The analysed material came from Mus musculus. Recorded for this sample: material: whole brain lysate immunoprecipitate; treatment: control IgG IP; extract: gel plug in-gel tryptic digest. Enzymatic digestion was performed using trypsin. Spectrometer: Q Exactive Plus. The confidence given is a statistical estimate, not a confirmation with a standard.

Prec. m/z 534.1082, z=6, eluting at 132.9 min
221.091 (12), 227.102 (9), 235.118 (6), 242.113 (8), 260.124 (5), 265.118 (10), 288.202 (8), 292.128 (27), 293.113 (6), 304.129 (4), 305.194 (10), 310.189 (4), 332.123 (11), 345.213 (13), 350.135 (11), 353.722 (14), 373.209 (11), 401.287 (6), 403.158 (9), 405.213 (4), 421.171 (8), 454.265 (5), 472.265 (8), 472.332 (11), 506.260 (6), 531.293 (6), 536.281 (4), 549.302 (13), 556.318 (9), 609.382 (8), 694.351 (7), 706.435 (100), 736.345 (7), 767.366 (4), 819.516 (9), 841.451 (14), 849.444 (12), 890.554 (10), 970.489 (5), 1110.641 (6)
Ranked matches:
1. TTGIVM[+15.9949]DSGDGVTHTVPIYEGYALPHAILR, probability 90%
Mods: oxidation on M6
Calculated monoisotopic mass: 3198.6019 Da
Neutral mass: 3198.606 Da
Stretches of unproven order: T1-G3, V5-E20, G21-Y22, H26-A27, L29-R30
Fragment annotation:
221.091  int. GY
235.118  int. PH
242.113  b3-H2O
260.124  b3
265.118  int. YE-CO
288.202  y2
292.128  int. GYA
293.113  int. YE
305.194  y5 2+
332.123  int. YEG-H2O
345.213  a4
350.135  int. YEG
353.722  y6 2+
373.209  b4
401.287  y3
405.213  int. GYAL
421.171  int. EGYA
454.265  b5-H2O
609.382  y5
706.435  y6
819.516  y7
890.554  y8
1110.641  y10